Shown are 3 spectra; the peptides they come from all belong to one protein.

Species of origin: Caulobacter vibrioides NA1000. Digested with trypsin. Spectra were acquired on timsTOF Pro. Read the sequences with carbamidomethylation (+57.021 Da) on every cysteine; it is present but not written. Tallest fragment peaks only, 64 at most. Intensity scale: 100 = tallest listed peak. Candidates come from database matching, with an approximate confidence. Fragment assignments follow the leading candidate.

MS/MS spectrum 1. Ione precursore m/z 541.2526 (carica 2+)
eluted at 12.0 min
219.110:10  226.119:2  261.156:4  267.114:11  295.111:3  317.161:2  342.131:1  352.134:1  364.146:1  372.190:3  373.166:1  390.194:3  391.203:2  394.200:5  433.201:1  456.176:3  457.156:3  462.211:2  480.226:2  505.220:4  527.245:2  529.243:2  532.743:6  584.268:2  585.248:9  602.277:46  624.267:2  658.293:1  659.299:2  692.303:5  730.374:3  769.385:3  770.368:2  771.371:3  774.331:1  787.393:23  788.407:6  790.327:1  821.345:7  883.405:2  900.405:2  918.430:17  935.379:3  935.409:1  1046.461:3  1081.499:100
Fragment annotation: 261.156 y2; 267.114 a2; 295.111 b2; 317.161 internal-MGK; 342.131 internal-PDE; 352.134 b3; 372.190 y3-H2O; 373.166 y3-NH3; 390.194 y3; 394.200 y7 2+; 462.211 b4-H2O; 480.226 b4; 505.220 y4; 532.743 prec-NH3 2+; 584.268 y5-H2O; 585.248 y5-NH3; 602.277 y5; 692.303 b6; 730.374 y6; 769.385 y7-H2O; 770.368 y7-NH3; 787.393 y7; 821.345 b7; 918.430 y8; 935.379 b8; 1081.499 prec
Likeliest peptide: YMGKPDENK
Certainty: 0.99

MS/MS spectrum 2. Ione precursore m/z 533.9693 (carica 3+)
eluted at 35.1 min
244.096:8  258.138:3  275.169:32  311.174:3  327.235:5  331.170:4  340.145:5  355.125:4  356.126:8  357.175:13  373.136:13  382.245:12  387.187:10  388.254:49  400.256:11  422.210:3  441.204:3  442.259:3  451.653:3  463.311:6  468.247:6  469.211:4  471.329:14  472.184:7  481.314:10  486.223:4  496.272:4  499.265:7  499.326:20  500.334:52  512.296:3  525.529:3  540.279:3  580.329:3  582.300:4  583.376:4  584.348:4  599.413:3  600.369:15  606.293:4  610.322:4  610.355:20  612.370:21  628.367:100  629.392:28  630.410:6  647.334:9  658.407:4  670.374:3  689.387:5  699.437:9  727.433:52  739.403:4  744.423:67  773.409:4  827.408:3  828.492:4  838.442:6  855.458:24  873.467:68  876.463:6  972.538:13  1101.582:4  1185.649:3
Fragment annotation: 275.169 y3; 355.125 internal-EDQ-H2O; 357.175 internal-DQL; 373.136 internal-EDQ; 382.245 b4-H2O; 387.187 internal-GTVE; 388.254 y4; 400.256 b4; 471.329 a5; 481.314 b5-H2O; 499.326 b5; 600.369 a6; 610.355 b6-H2O; 612.370 y6-NH3; 628.367 b6; 629.392 y6; 699.437 a7; 727.433 b7; 744.423 y7; 855.458 y8-H2O; 873.467 y8; 972.538 y9; 1101.582 y10
Likeliest peptide: KLGTVEVEDQLLGAK
Certainty: 0.99

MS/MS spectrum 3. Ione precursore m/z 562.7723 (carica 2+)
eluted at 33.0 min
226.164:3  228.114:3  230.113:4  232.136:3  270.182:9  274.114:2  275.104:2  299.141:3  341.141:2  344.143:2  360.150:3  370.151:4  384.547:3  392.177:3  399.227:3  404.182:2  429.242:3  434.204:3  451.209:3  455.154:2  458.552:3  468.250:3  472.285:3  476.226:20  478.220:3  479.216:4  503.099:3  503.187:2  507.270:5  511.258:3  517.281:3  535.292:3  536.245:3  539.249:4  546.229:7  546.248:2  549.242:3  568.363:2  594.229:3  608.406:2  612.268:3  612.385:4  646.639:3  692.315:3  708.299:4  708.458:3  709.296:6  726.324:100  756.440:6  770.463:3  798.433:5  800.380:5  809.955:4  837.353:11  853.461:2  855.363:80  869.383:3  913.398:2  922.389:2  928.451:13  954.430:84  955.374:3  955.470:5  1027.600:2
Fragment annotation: 270.182 b3; 399.227 b4; 476.226 y3; 479.216 internal-VEYS; 546.229 y4-NH3; 709.296 y5-NH3; 726.324 y5; 837.353 y6-H2O; 855.363 y6; 954.430 y7
Likeliest peptide: GIVEYSWDR
Certainty: 0.99

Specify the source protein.
Xaa-pro dipeptidyl-peptidase (CCNA_02237, A0A0H3CBJ5).

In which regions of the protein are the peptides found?
GIVEYSWDR (110-118), KLGTVEVEDQLLGAK (570-584), YMGKPDENK (643-651).

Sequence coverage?
33/738 residues (4%).